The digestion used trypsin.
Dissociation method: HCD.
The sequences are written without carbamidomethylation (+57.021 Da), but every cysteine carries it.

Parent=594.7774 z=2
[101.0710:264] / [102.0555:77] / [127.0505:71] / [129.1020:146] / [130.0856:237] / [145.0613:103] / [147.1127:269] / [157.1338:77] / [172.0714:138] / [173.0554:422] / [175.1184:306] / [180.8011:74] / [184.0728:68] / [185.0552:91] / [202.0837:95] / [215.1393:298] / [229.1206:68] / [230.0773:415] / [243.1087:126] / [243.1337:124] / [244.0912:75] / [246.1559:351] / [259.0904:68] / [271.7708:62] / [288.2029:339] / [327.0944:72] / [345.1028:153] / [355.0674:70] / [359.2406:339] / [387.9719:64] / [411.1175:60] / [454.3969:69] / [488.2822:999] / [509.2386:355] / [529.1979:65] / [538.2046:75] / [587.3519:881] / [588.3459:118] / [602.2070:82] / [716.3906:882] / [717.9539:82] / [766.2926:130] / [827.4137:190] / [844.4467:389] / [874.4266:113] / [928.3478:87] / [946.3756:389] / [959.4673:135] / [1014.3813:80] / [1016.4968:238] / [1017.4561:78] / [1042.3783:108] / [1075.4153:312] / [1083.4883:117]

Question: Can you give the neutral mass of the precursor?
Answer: Taking the proton mass 1.00728 off the m/z and then multiplying by 2 gives 1187.540 Da.

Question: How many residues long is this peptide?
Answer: Number of residues: 11.

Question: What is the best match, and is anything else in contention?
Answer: DGGN[Deamidated]QEVEIAR
Reliability: firm, 99%

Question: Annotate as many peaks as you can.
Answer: {"y1": 175.1184, "y2": 246.1559, "y3": 359.2406, "y4": 488.2822, "y5": 587.3519, "y6": 716.3906, "y7": 844.4467, "y8": 959.4673, "y9": 1016.4968, "b2": 173.0554, "b3": 230.0773, "b4": 345.1028, "b6": 602.2070, "y7-NH3": 827.4137, "b4-H2O": 327.0944, "a2": 145.0613, "a3": 202.0837, "internal EI-CO": 215.1393, "internal EI": 243.1337, "internal N[Deamidated]Q": 244.0912, "imm(Q)": 101.0710, "imm(E)": 102.0555}